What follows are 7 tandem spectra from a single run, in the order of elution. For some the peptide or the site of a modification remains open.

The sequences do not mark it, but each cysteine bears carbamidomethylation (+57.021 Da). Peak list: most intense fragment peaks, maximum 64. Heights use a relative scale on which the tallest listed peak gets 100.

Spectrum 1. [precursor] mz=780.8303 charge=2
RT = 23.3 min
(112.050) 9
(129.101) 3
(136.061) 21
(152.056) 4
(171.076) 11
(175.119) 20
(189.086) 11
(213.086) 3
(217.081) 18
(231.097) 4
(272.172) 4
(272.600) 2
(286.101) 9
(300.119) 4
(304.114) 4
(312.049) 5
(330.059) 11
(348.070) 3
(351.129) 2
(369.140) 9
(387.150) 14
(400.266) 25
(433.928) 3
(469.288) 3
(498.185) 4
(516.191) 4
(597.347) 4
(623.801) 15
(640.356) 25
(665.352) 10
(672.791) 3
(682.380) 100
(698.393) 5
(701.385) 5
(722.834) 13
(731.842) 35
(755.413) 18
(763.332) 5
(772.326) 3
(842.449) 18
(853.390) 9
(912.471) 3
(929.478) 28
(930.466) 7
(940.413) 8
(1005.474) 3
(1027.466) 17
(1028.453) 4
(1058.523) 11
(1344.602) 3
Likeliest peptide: TDSTESSGTQS[Phospho]PKR (99%)
Modified residues: phosphorylation on S11
Peak labels: [(175.119, "y1"), (189.086, "a2"), (213.086, "int. TE-18"), (217.081, "b2"), (231.097, "int. TE"), (286.101, "b3-18"), (304.114, "b3"), (387.150, "b4-18"), (400.266, "y3"), (469.288, "y4-98"), (516.191, "b5-18"), (597.347, "y5-98"), (623.801, "y12-98^2"), (672.791, "y12^2"), (698.393, "y6-98"), (731.842, "p-98^2"), (755.413, "y7-98"), (842.449, "y8-98"), (853.390, "y7"), (929.478, "y9-98"), (940.413, "y8"), (1027.466, "y9"), (1058.523, "y10-98")]

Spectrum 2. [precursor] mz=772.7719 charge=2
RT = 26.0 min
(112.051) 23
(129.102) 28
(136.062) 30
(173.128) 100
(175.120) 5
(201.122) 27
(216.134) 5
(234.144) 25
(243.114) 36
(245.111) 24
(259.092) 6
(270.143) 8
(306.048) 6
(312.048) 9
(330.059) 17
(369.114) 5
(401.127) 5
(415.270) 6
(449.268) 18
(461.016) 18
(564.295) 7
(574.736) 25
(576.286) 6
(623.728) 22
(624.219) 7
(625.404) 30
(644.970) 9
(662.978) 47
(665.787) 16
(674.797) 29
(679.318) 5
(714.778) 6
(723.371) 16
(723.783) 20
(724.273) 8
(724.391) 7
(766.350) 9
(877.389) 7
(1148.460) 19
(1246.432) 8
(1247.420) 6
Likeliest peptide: SLS[Phospho]DS[Phospho]ESDDSKSK (90%); or SLS[Phospho]DSES[Phospho]DDSKSK (5%)
The site of the modification is ambiguous.
Modified residues: phosphorylation on S3 and phosphorylation on S5
Peak labels for the first candidate: [(129.102, "y1-18"), (173.128, "a2"), (201.122, "b2"), (216.134, "y2-18"), (234.144, "y2"), (270.143, "b3-98"), (449.268, "y4"), (564.295, "y5"), (623.728, "y11-98^2"), (679.318, "y6"), (723.783, "p-98^2"), (766.350, "y7"), (877.389, "y8-18"), (1246.432, "y11-98")]

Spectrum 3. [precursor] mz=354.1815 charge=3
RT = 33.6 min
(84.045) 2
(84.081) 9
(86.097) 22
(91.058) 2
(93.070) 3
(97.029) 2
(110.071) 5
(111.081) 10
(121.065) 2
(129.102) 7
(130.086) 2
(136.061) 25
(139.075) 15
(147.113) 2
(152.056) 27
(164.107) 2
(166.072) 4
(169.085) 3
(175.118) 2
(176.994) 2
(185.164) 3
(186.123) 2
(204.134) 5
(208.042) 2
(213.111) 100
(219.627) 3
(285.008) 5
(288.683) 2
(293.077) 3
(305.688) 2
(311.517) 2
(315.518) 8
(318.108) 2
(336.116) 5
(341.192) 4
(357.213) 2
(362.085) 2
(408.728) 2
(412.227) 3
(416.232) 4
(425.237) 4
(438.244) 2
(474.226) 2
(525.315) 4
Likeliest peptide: LVRSS[Phospho]PHGK (80%); or LVRS[Phospho]SPHGK (15%)
The site of the modification is ambiguous.
Peak labels for the first candidate: [(84.081, "imm. K-17"), (86.097, "imm. L/I"), (110.071, "imm. H"), (129.102, "y1-18"), (130.086, "y1-17"), (147.113, "y1"), (185.164, "a2"), (186.123, "y2-18"), (204.134, "y2"), (219.627, "y4^2"), (341.192, "y3"), (408.728, "b8-98^2"), (425.237, "y8-98^2"), (438.244, "y4"), (474.226, "y8^2"), (525.315, "b5-98")]

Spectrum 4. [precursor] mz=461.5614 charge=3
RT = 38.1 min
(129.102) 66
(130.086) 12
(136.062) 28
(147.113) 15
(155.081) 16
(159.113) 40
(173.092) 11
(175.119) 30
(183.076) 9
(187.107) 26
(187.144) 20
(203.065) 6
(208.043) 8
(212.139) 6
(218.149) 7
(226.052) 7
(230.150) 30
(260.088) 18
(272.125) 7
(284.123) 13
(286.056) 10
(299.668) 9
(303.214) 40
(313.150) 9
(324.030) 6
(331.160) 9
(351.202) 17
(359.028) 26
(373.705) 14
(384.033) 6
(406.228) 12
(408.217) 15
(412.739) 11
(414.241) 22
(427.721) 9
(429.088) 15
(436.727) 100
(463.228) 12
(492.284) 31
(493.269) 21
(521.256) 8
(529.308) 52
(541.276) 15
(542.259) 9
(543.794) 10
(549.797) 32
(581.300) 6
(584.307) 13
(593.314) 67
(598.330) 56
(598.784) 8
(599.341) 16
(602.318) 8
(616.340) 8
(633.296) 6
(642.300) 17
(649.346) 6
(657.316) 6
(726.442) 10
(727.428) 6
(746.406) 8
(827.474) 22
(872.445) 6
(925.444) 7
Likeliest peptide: VSDGVTKS[Phospho]PEKR (95%)
Modified residues: phosphorylation on S8
Peak labels: [(159.113, "a2"), (175.119, "y1"), (187.107, "b2"), (203.065, "int. SD"), (212.139, "int. TK-18"), (230.150, "int. TK"), (260.088, "int. SDG"), (272.125, "int. DGV"), (284.123, "b3-18"), (299.668, "y5-98^2"), (303.214, "y2"), (414.241, "y3-18"), (463.228, "y7^2"), (492.284, "y9-98^2"), (529.308, "y4"), (541.276, "y9^2"), (549.797, "y10-98^2"), (593.314, "y11-98^2"), (598.330, "y5-98"), (598.784, "y10^2"), (633.296, "y11-18^2"), (642.300, "y11^2"), (827.474, "y7-98"), (925.444, "y7")]

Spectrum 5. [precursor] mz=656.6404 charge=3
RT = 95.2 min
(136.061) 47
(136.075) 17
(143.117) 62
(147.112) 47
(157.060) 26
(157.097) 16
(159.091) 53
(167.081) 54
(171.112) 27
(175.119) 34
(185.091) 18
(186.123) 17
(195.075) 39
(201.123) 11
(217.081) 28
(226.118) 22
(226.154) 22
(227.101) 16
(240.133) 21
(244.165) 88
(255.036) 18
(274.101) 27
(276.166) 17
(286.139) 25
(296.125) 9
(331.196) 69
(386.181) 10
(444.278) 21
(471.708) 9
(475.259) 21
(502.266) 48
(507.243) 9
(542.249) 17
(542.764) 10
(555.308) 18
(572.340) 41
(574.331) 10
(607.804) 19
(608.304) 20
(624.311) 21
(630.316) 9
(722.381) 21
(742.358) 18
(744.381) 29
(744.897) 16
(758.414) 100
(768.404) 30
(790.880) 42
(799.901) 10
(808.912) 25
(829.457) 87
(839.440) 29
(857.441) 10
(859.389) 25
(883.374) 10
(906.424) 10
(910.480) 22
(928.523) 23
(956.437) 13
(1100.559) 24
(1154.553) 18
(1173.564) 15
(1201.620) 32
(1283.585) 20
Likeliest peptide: SS[Phospho]PETGKTGDVAWQISPK (75%); or S[Phospho]SPETGKTGDVAWQISPK (20%)
The site of the modification is ambiguous.
Peak labels for the first candidate: [(143.117, "int. VA-28"), (147.112, "y1"), (157.060, "b2-98"), (157.097, "y3-18^2"), (159.091, "imm. W"), (167.081, "int. SP-18"), (171.112, "int. VA"), (185.091, "int. SP"), (186.123, "int. GK"), (201.123, "int. IS"), (226.154, "y2-18"), (227.101, "int. PE"), (244.165, "y2"), (255.036, "b2"), (274.101, "int. TGD"), (286.139, "int. DVA"), (331.196, "y3"), (386.181, "int. AWQ"), (444.278, "y4"), (471.708, "b10-98^2"), (555.308, "y5-17"), (572.340, "y5"), (758.414, "y6"), (799.901, "y15-18^2"), (808.912, "y15^2"), (829.457, "y7"), (857.441, "y16^2"), (928.523, "y8"), (1100.559, "y10"), (1201.620, "y11")]

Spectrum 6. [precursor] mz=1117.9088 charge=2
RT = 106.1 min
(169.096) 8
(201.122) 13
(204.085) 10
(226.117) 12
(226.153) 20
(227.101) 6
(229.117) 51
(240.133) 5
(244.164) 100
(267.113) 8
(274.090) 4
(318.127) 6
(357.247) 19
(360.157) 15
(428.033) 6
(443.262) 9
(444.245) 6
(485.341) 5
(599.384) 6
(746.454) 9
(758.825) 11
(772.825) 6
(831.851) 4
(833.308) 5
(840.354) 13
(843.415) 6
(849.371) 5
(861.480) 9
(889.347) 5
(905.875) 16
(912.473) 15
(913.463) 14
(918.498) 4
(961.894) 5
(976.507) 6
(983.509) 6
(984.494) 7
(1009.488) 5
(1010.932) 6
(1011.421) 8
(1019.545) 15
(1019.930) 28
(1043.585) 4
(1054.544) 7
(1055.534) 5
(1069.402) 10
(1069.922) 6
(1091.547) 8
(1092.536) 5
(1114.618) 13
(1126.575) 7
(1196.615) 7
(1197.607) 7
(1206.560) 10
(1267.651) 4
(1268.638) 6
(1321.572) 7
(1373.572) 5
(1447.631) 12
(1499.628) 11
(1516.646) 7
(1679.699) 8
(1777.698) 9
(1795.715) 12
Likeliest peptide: VEMYS[Phospho]GS[Phospho]DDDDDFNKLPK (75%); or VEMY[Phospho]S[Phospho]GSDDDDDFNKLPK (5%); or VEMY[Phospho]SGS[Phospho]DDDDDFNKLPK (5%)
The site of the modification is ambiguous.
Peak labels for the first candidate: [(201.122, "a2"), (226.153, "y2-18"), (229.117, "b2"), (244.164, "y2"), (357.247, "y3"), (360.157, "b3"), (485.341, "y4"), (599.384, "y5"), (746.454, "y6"), (861.480, "y7"), (889.347, "y15-98^2"), (976.507, "y8"), (1091.547, "y9"), (1206.560, "y10"), (1321.572, "y11"), (1447.631, "y13-98"), (1777.698, "y15-98")]

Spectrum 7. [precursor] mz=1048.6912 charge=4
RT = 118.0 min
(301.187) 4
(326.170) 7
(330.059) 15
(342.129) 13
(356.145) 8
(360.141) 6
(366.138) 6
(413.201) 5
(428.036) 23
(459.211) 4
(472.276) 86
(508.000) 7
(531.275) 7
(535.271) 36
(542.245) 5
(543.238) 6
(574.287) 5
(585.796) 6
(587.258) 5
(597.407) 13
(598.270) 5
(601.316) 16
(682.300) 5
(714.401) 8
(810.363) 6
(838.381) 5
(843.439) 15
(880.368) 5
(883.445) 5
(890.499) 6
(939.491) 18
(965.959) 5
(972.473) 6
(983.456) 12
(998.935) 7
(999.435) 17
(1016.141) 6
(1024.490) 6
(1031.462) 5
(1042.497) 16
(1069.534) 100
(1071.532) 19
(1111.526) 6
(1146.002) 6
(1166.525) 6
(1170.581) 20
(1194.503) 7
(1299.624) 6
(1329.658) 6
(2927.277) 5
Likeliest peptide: ETEVTKGPAES[Phospho]PDEGIT[Phospho]TTEGEGECEQTPEELEPVEK (35%); or ETEVTKGPAES[Phospho]PDEGITTT[Phospho]EGEGECEQTPEELEPVEK (25%); or ETEVTKGPAES[Phospho]PDEGITT[Phospho]TEGEGECEQTPEELEPVEK (25%)
The site of the modification is ambiguous.
Peak labels for the first candidate: [(326.170, "int. EPV"), (342.129, "b3-18"), (356.145, "int. PEE"), (360.141, "b3"), (413.201, "b8-17^2"), (459.211, "b4"), (472.276, "y4"), (535.271, "y9^2"), (542.245, "b5-18"), (585.796, "y10^2"), (598.270, "int. PEELE"), (601.316, "y5"), (714.401, "y6"), (843.439, "y7"), (972.473, "y8"), (1024.490, "b10-18"), (1042.497, "b10"), (1069.534, "y9"), (1111.526, "b11-98"), (1146.002, "y20^2"), (1170.581, "y10")]

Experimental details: Organisms in this study: Macaca mulatta and Rattus norvegicus. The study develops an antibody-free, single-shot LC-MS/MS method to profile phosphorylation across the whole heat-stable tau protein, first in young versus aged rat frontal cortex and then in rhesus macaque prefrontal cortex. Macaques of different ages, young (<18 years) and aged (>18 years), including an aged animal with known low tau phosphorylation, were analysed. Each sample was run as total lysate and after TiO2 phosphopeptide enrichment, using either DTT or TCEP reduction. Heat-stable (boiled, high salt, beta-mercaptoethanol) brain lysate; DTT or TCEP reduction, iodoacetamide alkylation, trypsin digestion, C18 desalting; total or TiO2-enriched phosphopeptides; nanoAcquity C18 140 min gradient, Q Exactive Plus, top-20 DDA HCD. Recorded for this sample: material: dorsolateral prefrontal cortex; time: 28.6 years of age; age group: aged; extract: heat-stable fraction, TiO2 phosphopeptide enrichment. Peptides were produced with trypsin as the protease.